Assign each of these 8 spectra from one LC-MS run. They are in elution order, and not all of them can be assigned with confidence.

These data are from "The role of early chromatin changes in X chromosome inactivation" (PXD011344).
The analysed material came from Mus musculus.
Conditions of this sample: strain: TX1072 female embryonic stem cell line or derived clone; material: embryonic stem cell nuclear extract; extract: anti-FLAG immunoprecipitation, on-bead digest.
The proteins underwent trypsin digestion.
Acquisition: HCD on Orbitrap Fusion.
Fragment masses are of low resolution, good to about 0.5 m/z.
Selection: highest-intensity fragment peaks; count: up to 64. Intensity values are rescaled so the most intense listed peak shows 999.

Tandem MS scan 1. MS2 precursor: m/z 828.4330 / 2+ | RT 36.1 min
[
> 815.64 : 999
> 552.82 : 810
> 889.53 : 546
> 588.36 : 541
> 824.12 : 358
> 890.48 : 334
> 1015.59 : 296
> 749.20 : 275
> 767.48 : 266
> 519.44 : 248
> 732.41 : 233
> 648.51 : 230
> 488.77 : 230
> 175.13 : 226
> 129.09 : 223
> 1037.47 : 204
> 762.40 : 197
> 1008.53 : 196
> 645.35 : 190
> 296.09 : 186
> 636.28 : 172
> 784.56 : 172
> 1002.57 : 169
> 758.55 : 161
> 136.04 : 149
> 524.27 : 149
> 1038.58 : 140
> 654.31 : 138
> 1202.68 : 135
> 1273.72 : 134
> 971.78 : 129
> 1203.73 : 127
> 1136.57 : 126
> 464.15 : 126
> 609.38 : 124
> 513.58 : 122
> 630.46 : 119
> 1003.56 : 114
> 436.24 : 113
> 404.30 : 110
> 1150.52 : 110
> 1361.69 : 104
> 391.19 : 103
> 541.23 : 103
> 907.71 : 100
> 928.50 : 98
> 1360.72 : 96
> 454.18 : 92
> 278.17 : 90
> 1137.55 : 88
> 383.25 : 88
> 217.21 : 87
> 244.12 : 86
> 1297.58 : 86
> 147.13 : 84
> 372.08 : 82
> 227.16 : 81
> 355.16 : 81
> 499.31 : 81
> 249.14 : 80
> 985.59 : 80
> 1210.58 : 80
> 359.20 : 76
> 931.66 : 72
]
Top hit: SAHSASLIPSVSN[Deamidated]GSLK
Match confidence: high
Cleavages seen: 9 of 16; Neutral mass: 1654.851 Da
Annotated peaks: y1+ +K at 147.13; y4+ +GSL at 404.30; y5+ +N[Deamidated] at 519.44; y9+ at 889.53; y10+ +I at 1002.57; y12+ +SL at 1202.68; y13+ +A at 1273.72; y14+ +S at 1360.72; b3+ +SAH at 296.09; b4+ +S at 383.25; b5+ +A at 454.18; b6+ +S at 541.23; b7+ +L at 654.31; b8+ +I at 767.48; y1-H2O+ at 129.09; y6-H2O+ at 588.36; y10-NH3+ at 985.59; b3-H2O+ at 278.17; b5-H2O+ at 436.24; b7-H2O+ at 636.28; a4+ at 355.16; y9+ isotope at 890.48; y10+ isotope at 1003.56; y12+ isotope at 1203.73

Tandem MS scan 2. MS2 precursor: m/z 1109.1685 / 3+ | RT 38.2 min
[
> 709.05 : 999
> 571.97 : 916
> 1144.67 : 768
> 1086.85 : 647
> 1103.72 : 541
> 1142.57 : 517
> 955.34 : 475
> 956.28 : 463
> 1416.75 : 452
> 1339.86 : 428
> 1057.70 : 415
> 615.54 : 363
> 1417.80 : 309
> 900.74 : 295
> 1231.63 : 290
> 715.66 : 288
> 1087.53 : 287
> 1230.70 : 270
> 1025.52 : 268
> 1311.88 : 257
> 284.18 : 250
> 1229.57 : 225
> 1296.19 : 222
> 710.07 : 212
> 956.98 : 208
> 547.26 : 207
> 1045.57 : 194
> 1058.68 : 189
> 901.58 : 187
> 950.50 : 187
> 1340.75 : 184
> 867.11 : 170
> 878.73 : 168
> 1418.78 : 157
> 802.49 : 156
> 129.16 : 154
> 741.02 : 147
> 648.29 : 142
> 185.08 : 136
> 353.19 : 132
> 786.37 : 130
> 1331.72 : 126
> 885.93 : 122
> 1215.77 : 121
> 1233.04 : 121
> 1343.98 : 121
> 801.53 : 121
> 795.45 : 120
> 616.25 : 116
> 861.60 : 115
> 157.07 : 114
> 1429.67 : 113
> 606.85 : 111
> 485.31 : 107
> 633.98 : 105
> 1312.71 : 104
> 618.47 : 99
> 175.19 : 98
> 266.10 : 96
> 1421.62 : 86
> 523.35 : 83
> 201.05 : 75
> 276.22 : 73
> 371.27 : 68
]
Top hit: SPVSNYSECDAPGNSN[Deamidated]SSVSISPPAESEKQTR
Match confidence: low
Alternative assignments: SPVSNYSECDAPGN[Deamidated]SNSSVSISPPAESEKQTR (very low); SPVSNYSECDAPGNSNSSVSISPPAESEKQTR picked at isotope +1 (very low)
Neutral mass: 3324.484 Da
Annotated peaks for the first candidate: y1+ +R at 175.19; y2+ +T at 276.22; y9+ at 1045.57; y9++ at 523.35; y10+ +P at 1142.57; y10++ at 571.97; y11+ +S at 1229.57; y11++ at 615.54; y13+ +SI at 1429.67; y13++ at 715.66; y17+++ at 606.85; y21++ at 1086.85; y24++ +CDA at 1231.63; y25++ +E at 1296.19; y26++ +S at 1339.86; b2+ +SP at 185.08; b3+ +V at 284.18; b4+ +S at 371.27; b5+ +N at 485.31; b6+ +Y at 648.29; b14+ at 1421.62; b3-H2O+ at 266.10; b4-H2O+ at 353.19; a2+ or y1-H2O+ at 157.07

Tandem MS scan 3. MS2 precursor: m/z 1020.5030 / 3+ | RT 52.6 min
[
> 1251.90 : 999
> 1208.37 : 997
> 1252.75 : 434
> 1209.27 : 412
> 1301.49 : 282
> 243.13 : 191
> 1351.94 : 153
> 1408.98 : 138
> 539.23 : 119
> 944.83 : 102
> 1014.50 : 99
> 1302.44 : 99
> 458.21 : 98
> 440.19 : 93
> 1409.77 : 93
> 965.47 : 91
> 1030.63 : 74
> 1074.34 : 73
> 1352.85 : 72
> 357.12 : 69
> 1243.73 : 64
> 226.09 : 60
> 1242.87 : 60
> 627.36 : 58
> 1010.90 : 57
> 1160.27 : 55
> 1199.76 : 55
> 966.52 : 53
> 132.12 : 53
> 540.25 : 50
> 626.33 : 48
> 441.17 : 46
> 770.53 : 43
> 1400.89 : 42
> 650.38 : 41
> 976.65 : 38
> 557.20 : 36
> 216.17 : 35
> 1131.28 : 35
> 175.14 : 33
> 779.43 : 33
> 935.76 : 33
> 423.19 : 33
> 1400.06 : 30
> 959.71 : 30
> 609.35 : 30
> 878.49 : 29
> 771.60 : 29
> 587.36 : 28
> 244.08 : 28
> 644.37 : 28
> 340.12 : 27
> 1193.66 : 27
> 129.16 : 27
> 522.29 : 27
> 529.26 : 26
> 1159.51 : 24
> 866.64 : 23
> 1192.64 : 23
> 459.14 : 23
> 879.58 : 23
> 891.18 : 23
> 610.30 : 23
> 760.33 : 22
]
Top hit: NQNTVSPGNSGDRPQQVSQVSVEAFSGLR picked at isotope +1
Match confidence: moderate
Alternative assignments: NQNTVSPGN[Deamidated]SGDRPQQVSQVSVEAFSGLR (very low)
The extra dalton could be deamidation or an isotope peak.
Neutral mass: 3058.487 Da (M+1 peak)
Annotated peaks for the first candidate: y1+ +R at 175.14; y6+ at 650.38; y7+ +E at 779.43; y8+ +V at 878.49; y9+ +S at 965.47; y11+ +QV at 1192.64; y16++ at 866.64; y17++ +R at 944.83; y19++ +GD at 1030.63; y20++ +S at 1074.34; y21++ +N at 1131.28; y22++ +G at 1159.51; y23++ +P at 1208.37; y24++ +S at 1251.90; y25++ +V at 1301.49; y26++ +T at 1351.94; y27++ +N at 1408.98; b2+ +NQ at 243.13; b3+ +N at 357.12; b4+ +T at 458.21; b5+ +V at 557.20; b6+ +S at 644.37; b2-NH3+ at 226.09; b3-NH3+ at 340.12; b4-H2O+ at 440.19; b5-H2O+ at 539.23; b6-H2O+ at 626.33; b6-NH3+ at 627.36; p-H2O+++ at 1014.50; b4+ isotope at 459.14; y9+ isotope at 966.52

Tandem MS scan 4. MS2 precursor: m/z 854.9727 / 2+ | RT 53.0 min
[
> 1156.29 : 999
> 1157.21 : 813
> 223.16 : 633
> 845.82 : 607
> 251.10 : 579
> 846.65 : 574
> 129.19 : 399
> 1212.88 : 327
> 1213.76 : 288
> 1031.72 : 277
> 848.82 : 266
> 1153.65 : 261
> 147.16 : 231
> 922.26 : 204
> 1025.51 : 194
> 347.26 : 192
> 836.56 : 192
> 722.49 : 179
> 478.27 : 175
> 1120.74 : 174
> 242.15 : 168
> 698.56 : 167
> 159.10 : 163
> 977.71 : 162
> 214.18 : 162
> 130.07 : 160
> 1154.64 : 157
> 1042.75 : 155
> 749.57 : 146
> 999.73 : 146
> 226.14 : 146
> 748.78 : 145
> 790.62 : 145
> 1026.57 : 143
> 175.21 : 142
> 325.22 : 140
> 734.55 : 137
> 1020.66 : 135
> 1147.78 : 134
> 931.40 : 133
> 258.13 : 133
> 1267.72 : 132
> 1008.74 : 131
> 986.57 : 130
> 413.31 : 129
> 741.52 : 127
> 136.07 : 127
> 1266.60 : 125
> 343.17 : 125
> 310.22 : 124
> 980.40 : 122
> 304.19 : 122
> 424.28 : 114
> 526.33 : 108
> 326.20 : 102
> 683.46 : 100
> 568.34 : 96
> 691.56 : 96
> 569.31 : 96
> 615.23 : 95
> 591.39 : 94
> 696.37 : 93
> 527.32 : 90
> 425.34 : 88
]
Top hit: QLTVIKEEQLLCYK picked at isotope +1
Match confidence: very high
Cleavages seen: 10 of 13; Neutral mass: 1707.931 Da (M+1 peak)
Annotated peaks: y1+ +K at 147.16; y2+ +Y at 310.22; y3+ +C at 413.31; y4+ +L at 526.33; y8+ at 1025.51; y9+ +K at 1153.65; y10+ +I at 1266.60; y13++ +LTV at 790.62; b2+ +QL at 242.15; b3+ +T at 343.17; b6+ +VIK at 683.46; y1-H2O+ at 129.19; b3-H2O+ at 325.22; b4-H2O+ at 424.28; a2+ at 214.18; p-H2O++ at 845.82; imm. Y at 136.07; y8+ isotope at 1026.57; y9+ isotope at 1154.64

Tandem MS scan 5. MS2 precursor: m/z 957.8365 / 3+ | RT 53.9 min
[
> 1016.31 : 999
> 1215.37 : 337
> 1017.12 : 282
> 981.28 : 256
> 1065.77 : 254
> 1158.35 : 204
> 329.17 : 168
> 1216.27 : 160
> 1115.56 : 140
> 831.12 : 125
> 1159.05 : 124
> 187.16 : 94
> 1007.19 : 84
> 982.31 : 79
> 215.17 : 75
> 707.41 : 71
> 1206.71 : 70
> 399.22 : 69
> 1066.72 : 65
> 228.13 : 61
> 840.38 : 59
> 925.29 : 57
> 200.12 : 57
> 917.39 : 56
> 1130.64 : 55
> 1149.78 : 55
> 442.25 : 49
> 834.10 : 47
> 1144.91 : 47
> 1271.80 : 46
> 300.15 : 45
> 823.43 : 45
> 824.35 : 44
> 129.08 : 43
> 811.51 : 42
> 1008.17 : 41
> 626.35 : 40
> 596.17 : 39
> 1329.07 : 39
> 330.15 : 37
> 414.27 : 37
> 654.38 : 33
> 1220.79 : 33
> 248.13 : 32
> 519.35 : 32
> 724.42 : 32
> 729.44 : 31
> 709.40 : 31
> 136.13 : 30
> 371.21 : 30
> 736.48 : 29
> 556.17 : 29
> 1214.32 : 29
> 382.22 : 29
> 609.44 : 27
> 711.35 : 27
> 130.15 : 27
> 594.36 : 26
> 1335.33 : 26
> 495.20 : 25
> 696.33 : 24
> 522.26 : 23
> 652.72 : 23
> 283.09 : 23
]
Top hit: TLNINGQVPTGDGSVNGIRTEEVATVTK picked at isotope +1
Match confidence: high
Cleavages seen: 10 of 27; Neutral mass: 2870.488 Da (M+1 peak)
Annotated peaks: y2+ +TK at 248.13; y5+ +ATV at 519.35; y13++ at 709.40; y16++ +GSV at 831.12; y20++ at 1016.31; y21++ +V at 1065.77; y23++ +GQ at 1158.35; y24++ +N at 1215.37; y25++ +I at 1271.80; b2+ +TL at 215.17; b3+ +N at 329.17; b4+ +I at 442.25; b5+ +N at 556.17; b8+ +GQV at 840.38; y1-H2O+ at 129.08; y7-H2O+ at 729.44; y10-H2O+ at 1115.56; y20-H2O++ at 1007.19; b7-NH3+ at 724.42; b8-NH3+ at 823.43; a2+ at 187.16

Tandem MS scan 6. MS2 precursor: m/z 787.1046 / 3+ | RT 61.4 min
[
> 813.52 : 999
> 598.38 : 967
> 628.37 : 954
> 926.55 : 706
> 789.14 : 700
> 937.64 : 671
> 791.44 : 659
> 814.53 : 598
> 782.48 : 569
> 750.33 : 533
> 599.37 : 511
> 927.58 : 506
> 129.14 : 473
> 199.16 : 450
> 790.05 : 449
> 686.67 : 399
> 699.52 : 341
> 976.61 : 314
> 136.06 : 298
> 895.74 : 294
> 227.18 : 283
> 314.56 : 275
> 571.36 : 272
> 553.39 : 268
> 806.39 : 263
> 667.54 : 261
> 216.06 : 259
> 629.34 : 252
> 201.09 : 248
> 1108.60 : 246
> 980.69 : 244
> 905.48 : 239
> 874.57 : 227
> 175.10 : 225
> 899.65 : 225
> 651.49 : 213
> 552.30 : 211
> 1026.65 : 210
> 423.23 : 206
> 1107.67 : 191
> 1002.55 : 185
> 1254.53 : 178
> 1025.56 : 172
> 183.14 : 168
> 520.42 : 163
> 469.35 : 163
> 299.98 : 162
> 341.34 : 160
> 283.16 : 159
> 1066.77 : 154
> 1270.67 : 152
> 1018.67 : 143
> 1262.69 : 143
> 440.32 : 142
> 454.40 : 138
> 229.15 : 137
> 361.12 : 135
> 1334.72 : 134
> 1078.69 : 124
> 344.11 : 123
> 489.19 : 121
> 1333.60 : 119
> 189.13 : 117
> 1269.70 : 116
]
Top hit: LLSKEPNPPIDEVINTPGVVAR picked at isotope +1
Match confidence: high
Alternative assignments: LLSKEPNPPIDEVIN[Deamidated]TPGVVAR (very low)
The extra dalton could be deamidation or an isotope peak.
Cleavages seen: 12 of 21; Neutral mass: 2358.292 Da (M+1 peak)
Annotated peaks for the first candidate: y1+ +R at 175.10; y6+ at 598.38; y6++ at 299.98; y7+ +T at 699.52; y8+ +N at 813.52; y9+ +I at 926.55; y10+ +V at 1025.56; y12+ +DE at 1269.70; y15++ +PPI at 789.14; y20++ at 1066.77; b2+ +LL at 227.18; b5+ +SKE at 571.36; b7+ +PN at 782.48; b8++ +P at 440.32; b9+ +P at 976.61; b12+ +IDE at 1333.60; b12++ at 667.54; y2-NH3+ at 229.15; b5-H2O+ at 553.39; b6-NH3+ at 651.49; a2+ at 199.16; y6+ isotope at 599.37; y8+ isotope at 814.53; y9+ isotope at 927.58

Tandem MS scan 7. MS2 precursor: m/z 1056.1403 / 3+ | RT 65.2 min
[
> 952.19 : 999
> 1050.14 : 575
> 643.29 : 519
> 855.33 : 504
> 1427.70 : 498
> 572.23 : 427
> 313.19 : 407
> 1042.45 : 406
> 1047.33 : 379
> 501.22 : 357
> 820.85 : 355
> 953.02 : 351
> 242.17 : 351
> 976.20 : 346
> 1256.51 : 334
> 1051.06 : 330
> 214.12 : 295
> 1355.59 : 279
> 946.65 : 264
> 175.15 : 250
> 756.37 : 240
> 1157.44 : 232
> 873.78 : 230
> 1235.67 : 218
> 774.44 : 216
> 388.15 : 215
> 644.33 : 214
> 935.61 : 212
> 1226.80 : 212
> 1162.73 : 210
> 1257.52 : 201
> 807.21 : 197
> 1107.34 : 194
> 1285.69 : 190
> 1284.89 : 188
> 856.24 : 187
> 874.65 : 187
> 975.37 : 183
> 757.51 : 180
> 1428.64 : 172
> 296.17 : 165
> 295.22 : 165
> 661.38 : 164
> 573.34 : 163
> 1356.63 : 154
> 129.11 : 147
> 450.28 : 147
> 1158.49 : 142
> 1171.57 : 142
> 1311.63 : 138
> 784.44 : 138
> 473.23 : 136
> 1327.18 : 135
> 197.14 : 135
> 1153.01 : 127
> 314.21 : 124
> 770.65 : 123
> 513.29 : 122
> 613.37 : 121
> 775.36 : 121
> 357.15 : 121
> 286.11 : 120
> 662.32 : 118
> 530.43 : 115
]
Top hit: QLAPGMVQQMQSVCSDCN[Deamidated]GEGEVINEKDR
Match confidence: low
Alternative assignments: QLAPGMVQQMQ[Deamidated]SVCSDCNGEGEVINEKDR (very low)
Positional isomers that this scan does not fully resolve.
Neutral mass: 3165.399 Da
Annotated peaks for the first candidate: y1+ +R at 175.15; y5+ at 661.38; y6+ +I at 774.44; y9++ +GEV at 530.43; y20++ at 1107.34; y22++ +QQ at 1235.67; y26++ at 1427.70; y26+++ at 952.19; y27+++ +A at 976.20; b2+ +QL at 242.17; b3+ +A at 313.19; y5-H2O+ at 643.29; y6-H2O+ at 756.37; y21-H2O++ at 1162.73; b3-H2O+ at 295.22; b3-NH3+ at 296.17; b5-NH3+ at 450.28; a2+ at 214.12; y21++ or y10-NH3+ at 1171.57; p-H2O+++ at 1050.14; y6+ isotope at 775.36

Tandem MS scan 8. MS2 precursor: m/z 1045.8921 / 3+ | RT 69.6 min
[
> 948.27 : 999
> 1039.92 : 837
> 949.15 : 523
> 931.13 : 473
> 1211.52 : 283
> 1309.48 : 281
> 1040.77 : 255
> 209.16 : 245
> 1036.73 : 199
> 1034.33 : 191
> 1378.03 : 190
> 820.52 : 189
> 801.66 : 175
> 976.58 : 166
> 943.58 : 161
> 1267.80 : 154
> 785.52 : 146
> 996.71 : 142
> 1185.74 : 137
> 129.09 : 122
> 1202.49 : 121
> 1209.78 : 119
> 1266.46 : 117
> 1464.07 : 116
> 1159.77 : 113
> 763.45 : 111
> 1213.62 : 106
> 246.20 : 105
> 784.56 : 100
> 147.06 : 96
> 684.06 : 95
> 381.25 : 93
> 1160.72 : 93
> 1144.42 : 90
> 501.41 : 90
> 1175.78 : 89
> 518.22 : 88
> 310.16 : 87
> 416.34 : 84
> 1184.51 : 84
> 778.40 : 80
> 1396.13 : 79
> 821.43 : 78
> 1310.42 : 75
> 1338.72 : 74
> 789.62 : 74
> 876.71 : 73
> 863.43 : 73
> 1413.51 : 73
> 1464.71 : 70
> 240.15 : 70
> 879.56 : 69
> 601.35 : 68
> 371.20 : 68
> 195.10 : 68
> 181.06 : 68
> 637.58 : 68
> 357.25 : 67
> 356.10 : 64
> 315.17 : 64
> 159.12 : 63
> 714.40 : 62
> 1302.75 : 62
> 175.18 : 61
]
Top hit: HATAHSLVLVDELGRGTATFDGTAIANAVVK picked at isotope +1
Match confidence: very high
Cleavages seen: 16 of 30; Neutral mass: 3134.654 Da (M+1 peak)
Annotated peaks: y1+ +K at 147.06; y2+ +V at 246.20; y4+ +AV at 416.34; y6+ +AN at 601.35; y7+ +I at 714.40; y8+ +A at 785.52; y10+ +GT at 943.58; y23++ at 1159.77; y26++ +SLV at 1309.48; y27++ +H at 1378.03; y28++ +A at 1413.51; y29++ +T at 1464.07; y29+++ at 976.58; b2+ +HA at 209.16; b3+ +T at 310.16; b4+ +A at 381.25; b5+ +H at 518.22; b11+ at 1144.42; b12++ +E at 637.58; b17++ at 879.56; b23++ at 1175.78; b24++ +A at 1211.52; b25++ +I at 1267.80; b28++ +ANA at 1396.13; b28+++ at 931.13; y1-H2O+ at 129.09; a2+ at 181.06; b24-H2O++ or b24-NH3++ at 1202.49; p-H2O+++ at 1039.92